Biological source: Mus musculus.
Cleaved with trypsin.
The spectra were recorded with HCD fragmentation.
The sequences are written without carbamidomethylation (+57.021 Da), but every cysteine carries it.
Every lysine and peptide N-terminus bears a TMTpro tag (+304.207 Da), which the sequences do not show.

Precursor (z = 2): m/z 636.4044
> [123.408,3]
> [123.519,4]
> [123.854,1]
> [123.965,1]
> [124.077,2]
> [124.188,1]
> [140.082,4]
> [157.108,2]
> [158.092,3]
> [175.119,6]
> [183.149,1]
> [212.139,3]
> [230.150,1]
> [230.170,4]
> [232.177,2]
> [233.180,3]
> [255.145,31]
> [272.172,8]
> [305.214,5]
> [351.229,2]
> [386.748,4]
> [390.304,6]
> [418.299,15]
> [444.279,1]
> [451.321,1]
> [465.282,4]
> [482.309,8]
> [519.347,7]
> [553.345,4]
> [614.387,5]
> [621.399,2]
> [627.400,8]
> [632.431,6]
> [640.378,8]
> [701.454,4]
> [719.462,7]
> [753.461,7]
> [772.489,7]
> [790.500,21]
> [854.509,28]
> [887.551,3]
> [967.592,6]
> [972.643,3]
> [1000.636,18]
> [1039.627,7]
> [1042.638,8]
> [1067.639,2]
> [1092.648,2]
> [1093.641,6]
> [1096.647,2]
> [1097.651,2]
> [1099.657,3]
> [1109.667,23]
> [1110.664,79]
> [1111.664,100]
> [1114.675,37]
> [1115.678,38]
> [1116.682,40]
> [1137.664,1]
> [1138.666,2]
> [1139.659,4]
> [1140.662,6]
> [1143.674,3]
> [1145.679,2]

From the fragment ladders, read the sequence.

For precursor m/z 636.4044 and charge 2+: neutral mass 1270.794 Da.

y series from the C-terminal end, starting value H2O + H+ (19.018):
y1 175.119: +156.101 = R
y2 272.172: +97.053 = P
y4 482.309: +210.137 = possibly L/I + P (order not shown)
y5 553.345: +71.036 = A
y6 640.378: +87.033 = S
y7 753.461: +113.083 = L/I
y8 854.509: +101.048 = T
What remains between the final y ion and the whole peptide (MH+)? 417.29 = L/I with the terminal +304.21

Take a proton (1.007) as the start and read the b series from the N-terminus:
b1 418.299: +417.292 = L/I with the terminal +304.21
b2 519.347: +101.048 = T
b3 632.431: +113.084 = L/I
b4 719.462: +87.031 = S
b5 790.500: +71.038 = A
b6 887.551: +97.051 = P
b7 1000.636: +113.085 = L/I
From the last b ion up to MH+ less water: 253.15 = possibly P + R (order not shown)

It matches LTISAPLPR, which is 1270.793 Da by calculation. The mass differences alone cannot distinguish L from I.

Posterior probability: 99%
What each peak is: y1-H2O = 157.108, y1-NH3 = 158.092, y1 = 175.119, y2-NH3 = 255.145, y2 = 272.172, tag ion = 305.214, a1 = 390.304, b1 = 418.299, y4-NH3 = 465.282, y4 = 482.309, b2 = 519.347, y5 = 553.345, p-H2O²⁺ = 627.400, b3 = 632.431, y6 = 640.378, b4-H2O = 701.454, b4 = 719.462, y7 = 753.461, b5-H2O = 772.489, b5 = 790.500, y8 = 854.509, b6 = 887.551, a7 = 972.643, b7 = 1000.636